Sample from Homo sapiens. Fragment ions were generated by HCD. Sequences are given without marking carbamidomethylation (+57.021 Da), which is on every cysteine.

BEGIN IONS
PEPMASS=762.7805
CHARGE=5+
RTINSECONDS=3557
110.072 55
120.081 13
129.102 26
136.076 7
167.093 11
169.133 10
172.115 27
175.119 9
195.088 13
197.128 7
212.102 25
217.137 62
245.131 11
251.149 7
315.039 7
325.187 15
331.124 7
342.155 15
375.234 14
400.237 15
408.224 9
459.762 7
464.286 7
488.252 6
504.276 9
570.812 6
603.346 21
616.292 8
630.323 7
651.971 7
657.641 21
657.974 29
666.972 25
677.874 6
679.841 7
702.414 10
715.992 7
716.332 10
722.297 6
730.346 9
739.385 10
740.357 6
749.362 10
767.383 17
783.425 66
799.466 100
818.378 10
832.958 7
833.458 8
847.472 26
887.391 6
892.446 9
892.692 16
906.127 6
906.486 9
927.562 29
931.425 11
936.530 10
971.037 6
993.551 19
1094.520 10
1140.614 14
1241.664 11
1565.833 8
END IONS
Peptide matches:
1. QMLDSGADYLHLDVMDGHFVPNITFGHPVVESLR [fairly high]
Modified residues: none; Elemental formula: C170H257N45O51S2; Monoisotopic mass: 3808.8342 Da; Precursor mass error: +8.4 ppm; Explained intensity: 62%; Bonds covered: 15 of 33; Protein match: Ribulose-phosphate 3-epimerase-like protein 1 (RPEL1, Q2QD12); Neutral mass: 3808.866 Da; Stretches of unproven order: Q1-L10, H11-H18, P21-N22, S32-L33
Fragment annotation: y_1 175.119; y_3 375.234; y_4 504.276; y_5 603.346; y_6 702.414; y_7 799.466; y_7 2+ 400.237; y_8 936.530; y_9 993.551; y_10 1140.614; y_10 2+ 570.812; y_11 1241.664; y_12 2+ 677.874; y_14 1565.833; y_14 2+ 783.425; y_15 2+ 832.958; y_16 2+ 906.486; y_24 3+ 906.127; y_8-H2O 2+ 459.762; int. GH-CO 167.093; int. VP-CO 169.133; int. GH 195.088; int. VP 197.128; int. PN 212.102; int. ML-CO 217.137; int. ML 245.131; int. LH 251.149; int. PNI 325.187; int. DSGA 331.124; int. GHF 342.155; int. PNITFG 630.323; immonium H 110.072; immonium F 120.081; immonium Y 136.076; y_15 2+ isotope 833.458